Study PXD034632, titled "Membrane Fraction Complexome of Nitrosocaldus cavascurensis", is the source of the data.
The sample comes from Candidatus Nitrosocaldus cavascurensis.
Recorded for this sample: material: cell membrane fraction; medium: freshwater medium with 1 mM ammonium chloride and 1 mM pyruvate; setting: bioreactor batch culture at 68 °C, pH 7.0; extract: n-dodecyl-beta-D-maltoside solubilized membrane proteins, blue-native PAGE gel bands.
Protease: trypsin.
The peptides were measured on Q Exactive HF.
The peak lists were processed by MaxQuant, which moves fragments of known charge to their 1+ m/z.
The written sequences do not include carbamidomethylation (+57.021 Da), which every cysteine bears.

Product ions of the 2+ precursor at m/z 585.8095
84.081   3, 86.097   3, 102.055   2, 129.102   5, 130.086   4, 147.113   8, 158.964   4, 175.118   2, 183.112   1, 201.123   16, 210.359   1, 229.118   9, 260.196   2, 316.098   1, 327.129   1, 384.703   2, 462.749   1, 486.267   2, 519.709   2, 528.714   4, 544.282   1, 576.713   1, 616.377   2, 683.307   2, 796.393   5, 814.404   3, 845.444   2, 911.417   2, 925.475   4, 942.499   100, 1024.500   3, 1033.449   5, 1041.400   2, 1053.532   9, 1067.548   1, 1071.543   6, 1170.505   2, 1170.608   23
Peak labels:
147.113,y1
260.196,y2
616.377,y5
845.444,y7
942.499,y8
1071.543,y9
229.118,b2
911.417,b8
1024.500,b9
129.102,y1-H2O
130.086,y1-NH3
925.475,y8-NH3
462.749,y8-H2O(2+)
1053.532,y9-H2O
201.123,a2
1170.608,parent
327.129,internal-PND
683.307,internal-PNDREA
84.081,immonium K-NH3
86.097,immonium L/I
102.055,immonium E
Peptide: VEPNDREALK (confidence 99%)
Chemical formula: C49H83N15O18; Mass error: +0.3 ppm; Backbone bonds with an ion: 6 of 9; Organism: Candidatus Nitrosocaldus; Precursor neutral mass: 1169.604 Da; Residues the ladder does not order: N4-D5, R6-A8